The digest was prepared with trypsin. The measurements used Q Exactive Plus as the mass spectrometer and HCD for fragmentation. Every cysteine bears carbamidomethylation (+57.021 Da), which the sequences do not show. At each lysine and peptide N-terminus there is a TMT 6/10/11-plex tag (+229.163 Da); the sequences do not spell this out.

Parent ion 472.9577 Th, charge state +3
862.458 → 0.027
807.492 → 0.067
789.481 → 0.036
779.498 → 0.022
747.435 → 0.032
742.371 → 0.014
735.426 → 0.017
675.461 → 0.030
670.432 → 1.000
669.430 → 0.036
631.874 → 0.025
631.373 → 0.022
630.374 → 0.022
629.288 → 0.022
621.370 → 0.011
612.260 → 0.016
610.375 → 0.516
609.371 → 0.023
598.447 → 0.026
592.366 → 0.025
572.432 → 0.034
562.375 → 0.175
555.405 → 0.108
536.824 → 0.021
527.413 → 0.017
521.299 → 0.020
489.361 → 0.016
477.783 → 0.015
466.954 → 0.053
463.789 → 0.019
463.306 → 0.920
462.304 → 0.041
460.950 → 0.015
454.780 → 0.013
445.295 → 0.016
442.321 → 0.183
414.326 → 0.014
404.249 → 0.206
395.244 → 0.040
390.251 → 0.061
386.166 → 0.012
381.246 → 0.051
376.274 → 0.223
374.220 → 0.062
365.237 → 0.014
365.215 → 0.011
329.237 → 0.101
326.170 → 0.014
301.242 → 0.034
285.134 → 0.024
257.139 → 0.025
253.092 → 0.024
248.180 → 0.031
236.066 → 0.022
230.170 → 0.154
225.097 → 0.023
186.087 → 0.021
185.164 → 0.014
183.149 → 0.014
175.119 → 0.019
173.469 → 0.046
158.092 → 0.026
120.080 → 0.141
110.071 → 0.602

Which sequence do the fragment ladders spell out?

The neutral mass is 1415.851 Da for the 3+ precursor at m/z 472.9577.

The y ladder begins at 19.018 (water plus a proton) and is read from the C-terminus:
y1 376.274: +357.256 = K(+229.16)
y2 463.306: +87.032 = S
y3 610.375: +147.069 = F
y4 747.435: +137.060 = H
y5 862.458: +115.023 = D
Subtract the last y ion from the whole peptide (MH+): 554.40 = a gap (residues unknown)

For the b series, read from the N-terminus and start from a proton (1.007):
b1 329.237: +328.230 = V with the terminal +229.16
b2 442.321: +113.084 = L/I
b3 555.405: +113.084 = L/I
b4 670.432: +115.027 = D
b5 807.492: +137.060 = H
Going from the last b ion to the whole peptide (MH+ minus water): 591.36 = a gap (residues unknown)

The assignment is VLIDHFSK, and calculation gives its mass as 1415.854 Da. Telling L from I takes more than these masses.

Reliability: 99%
Peaks accounted for:
  110.071 Imm-H
  120.080 Imm-F
  225.097 internal-DH-CO
  230.170 cleaved tag
  253.092 internal-DH
  257.139 internal-HF-CO
  285.134 internal-HF
  301.242 a1
  329.237 b1
  365.215 y4-H2O^2
  374.220 y4^2
  376.274 y1
  395.244 b5-H2O^2
  404.249 b5^2
  414.326 a2
  442.321 b2
  445.295 y2-H2O
  463.306 y2
  466.954 precursor-H2O^3
  477.783 b6^2
  521.299 b7^2
  527.413 a3
  555.405 b3
  592.366 y3-H2O
  610.375 y3
  670.432 b4
  747.435 y4
  779.498 a5
  789.481 b5-H2O
  807.492 b5
  862.458 y5